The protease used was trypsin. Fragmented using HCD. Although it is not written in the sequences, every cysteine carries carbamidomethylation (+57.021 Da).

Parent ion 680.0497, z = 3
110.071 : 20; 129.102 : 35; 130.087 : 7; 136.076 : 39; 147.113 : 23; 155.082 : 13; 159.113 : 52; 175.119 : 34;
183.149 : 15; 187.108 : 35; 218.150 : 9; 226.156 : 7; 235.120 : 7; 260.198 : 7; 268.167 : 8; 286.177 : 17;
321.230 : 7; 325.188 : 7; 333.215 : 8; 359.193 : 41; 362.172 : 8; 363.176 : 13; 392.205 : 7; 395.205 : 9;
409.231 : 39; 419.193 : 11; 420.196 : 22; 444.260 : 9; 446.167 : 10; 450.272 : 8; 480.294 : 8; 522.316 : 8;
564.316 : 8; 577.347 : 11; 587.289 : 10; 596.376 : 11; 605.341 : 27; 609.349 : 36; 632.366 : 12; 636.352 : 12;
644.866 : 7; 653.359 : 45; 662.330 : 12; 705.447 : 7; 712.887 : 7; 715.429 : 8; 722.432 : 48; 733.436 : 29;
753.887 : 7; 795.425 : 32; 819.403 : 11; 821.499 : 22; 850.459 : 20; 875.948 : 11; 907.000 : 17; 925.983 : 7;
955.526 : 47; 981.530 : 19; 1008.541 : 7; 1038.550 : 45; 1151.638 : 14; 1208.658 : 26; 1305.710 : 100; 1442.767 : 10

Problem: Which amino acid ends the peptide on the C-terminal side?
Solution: R, arginine.

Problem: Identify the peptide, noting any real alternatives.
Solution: KPIGSLHPGLGCVLSLPHR - 99%

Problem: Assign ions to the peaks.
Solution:
  1305.71 y(12)+
  722.43 y(6)+
  955.53 y(18)++
  653.36 y(12)++
  1038.55 y(9)+
  409.23 y(3)+
  609.35 y(5)+
  175.12 y(1)+
  733.44 b(7)+
  605.34 internal PIGSLH
  1208.66 y(11)+
  821.50 y(7)+
  110.07 imm. H
  850.46 y(16)++
  981.53 y(8)+
  907.00 y(17)++
  1151.64 y(10)+
  155.08 internal PG
  596.38 b(6)+
  1442.77 y(13)+
  444.26 b(9)++
  395.21 internal GSLH
  715.43 b(7)-H2O+
  268.17 internal PIG
  522.32 y(4)+
  226.16 b(2)+
  392.21 y(3)-NH3+
  325.19 internal PGLG
  321.23 b(3)-H2O+
  712.89 y(13)-H2O++
  235.12 internal HP

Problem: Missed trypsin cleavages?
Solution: It has none.

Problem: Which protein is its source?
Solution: IQ motif and SEC7 domain-containing protein 1 (IQSEC1, Q6DN90), residues 733 to 751.